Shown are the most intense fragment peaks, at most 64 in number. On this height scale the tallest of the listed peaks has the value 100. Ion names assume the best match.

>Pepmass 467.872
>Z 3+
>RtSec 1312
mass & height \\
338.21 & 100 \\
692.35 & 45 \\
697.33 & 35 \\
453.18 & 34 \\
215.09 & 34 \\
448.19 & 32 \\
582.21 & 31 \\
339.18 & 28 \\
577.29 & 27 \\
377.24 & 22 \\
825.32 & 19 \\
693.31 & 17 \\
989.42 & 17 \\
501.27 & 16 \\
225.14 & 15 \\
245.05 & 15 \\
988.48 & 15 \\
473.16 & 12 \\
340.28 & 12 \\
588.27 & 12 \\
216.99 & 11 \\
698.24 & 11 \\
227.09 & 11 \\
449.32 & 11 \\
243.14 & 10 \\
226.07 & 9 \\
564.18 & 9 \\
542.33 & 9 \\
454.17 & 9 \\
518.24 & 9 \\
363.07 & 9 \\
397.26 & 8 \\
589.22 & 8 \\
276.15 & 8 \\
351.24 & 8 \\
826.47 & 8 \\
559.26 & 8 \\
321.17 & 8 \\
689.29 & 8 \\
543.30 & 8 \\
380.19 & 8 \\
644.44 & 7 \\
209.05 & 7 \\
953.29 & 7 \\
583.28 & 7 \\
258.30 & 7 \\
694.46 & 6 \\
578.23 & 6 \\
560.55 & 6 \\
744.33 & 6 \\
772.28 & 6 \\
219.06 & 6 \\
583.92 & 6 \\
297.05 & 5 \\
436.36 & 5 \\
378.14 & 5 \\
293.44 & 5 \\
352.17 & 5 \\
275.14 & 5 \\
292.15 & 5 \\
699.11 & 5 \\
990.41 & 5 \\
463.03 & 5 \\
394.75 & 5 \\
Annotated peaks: 338.21 [y2]; 697.33 [y5]; 453.18 [y3]; 582.21 [y4]; 577.29 [b5]; 825.32 [y6]; 988.48 [y7]; 698.24 [y5 iso1]; 227.09 [y3(2+)]; 564.18 [y4-18]; 454.17 [y3 iso1]; 397.26 [b4-17]; 826.47 [y6 iso1]; 321.17 [y2-17]; 644.44 [y10(2+)]; 583.28 [y4 iso1]; 578.23 [b5 iso1]
Top hit: NGNKYQDEDYR - very high, 99%
Mods: none
Intensity explained: 40%
Bond coverage: 7 of 10
Measured neutral mass: 1400.594 Da
Residues the ladder does not order: G2-K4, Y10-R11

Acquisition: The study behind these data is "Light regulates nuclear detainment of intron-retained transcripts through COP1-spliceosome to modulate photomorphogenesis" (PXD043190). This sample is of Arabidopsis thaliana origin. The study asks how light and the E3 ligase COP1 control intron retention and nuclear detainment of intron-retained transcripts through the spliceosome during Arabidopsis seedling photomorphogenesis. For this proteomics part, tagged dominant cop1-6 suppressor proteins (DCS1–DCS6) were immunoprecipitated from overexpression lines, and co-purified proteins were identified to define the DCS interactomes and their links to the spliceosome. The sample: genotype: DCS6 overexpression (YFP tag); treatment: immunoprecipitation bait DCS6 (YFP tag). Peptides were generated by digestion with trypsin. How were the spectra acquired? On Orbitrap Fusion, using HCD. Fragment masses are of low resolution, good to about 0.5 m/z.